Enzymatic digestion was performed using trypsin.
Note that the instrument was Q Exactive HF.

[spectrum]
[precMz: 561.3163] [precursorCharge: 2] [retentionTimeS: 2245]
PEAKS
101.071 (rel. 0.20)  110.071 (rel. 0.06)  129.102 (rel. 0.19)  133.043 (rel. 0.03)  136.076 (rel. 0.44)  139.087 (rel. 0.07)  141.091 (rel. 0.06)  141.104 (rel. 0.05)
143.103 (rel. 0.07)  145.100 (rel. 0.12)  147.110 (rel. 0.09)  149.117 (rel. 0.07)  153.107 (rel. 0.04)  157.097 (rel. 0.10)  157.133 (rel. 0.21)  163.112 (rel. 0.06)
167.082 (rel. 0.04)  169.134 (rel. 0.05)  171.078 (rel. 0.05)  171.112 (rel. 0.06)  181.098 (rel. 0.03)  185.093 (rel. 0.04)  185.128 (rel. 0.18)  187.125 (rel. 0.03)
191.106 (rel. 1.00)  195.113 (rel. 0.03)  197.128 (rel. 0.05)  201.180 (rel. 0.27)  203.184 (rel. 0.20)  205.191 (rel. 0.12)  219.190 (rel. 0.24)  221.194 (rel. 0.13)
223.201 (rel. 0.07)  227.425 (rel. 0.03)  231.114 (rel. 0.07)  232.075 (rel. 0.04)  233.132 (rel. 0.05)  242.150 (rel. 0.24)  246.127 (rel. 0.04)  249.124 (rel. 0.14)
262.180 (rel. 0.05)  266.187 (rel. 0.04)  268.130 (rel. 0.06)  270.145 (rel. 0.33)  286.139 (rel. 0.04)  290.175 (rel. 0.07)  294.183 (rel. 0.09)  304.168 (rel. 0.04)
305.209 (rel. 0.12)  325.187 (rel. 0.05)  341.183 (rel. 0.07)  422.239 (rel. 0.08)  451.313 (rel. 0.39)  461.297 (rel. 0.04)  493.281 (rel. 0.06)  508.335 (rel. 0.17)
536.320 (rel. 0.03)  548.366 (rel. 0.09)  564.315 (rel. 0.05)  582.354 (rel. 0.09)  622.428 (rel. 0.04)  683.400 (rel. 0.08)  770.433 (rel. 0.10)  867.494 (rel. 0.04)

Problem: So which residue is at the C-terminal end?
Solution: Lysine, i.e. K.

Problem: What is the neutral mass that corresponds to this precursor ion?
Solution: By the relation M = (m/z − 1.00728) × 2, M is 1120.618 Da.

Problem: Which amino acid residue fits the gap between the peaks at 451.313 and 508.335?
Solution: Observed difference: 57.022. Matching residue: glycine (G). Residue mass: 57.021.

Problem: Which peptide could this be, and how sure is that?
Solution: [Acetyl]-AGVAC[Carbamidomethyl]LGK[iTRAQ8plex] [98%]

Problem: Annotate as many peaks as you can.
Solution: immonium C(cam) (133.04), b2 (171.08), a3 (242.15), b3 (270.15), b4 (341.18), y1 (451.31), y2 (508.34)

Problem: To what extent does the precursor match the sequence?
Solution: The expected m/z is 561.3181, making the error -3.3 ppm.